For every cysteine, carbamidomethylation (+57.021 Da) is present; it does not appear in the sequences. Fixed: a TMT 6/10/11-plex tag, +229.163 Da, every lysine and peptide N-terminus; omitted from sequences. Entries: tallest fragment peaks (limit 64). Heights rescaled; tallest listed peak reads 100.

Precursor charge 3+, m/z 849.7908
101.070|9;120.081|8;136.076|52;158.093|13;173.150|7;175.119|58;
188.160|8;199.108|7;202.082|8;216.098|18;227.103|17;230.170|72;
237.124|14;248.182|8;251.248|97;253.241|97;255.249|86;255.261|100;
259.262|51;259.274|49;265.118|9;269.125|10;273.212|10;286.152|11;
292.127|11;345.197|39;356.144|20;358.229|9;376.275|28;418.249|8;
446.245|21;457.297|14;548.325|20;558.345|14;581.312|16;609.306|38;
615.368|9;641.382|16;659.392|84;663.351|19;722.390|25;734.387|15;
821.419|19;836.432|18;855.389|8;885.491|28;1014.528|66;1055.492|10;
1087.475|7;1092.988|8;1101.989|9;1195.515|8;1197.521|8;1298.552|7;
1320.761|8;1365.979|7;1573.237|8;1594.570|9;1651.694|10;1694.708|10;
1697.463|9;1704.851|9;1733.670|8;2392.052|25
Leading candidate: QVTTPEEISQVATISAN[Deamidated]GDK [99%]
Theoretical neutral mass: 2546.3481 Da
Precursor error: +1.0 ppm
Share of listed intensity explained: 28%
Bonds covered: 11 of 19
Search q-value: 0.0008
Observed mass: 2546.351 Da
Annotated peaks:
376.28 y1
548.33 y3
663.35 y4
734.39 y5
821.42 y6
358.23 b1
457.30 b2
558.35 b3
659.39 b4
885.49 b6
1014.53 b7
641.38 b4-H2O
356.14 int. PEE
101.07 imm. Q
230.17 intact tag

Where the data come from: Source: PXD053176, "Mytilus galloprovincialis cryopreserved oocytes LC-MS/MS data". Species: Mytilus galloprovincialis. Experimental condition: material: oocytes; multiplexed conditions: seawater control, DMSO 1.5 M, ethylene glycol 1.5 M, each cryoprotectant with flash freezing or monitored slow freezing; fraction: 4. The proteins had been digested by trypsin. Instrument for these spectra: LTQ Orbitrap Elite.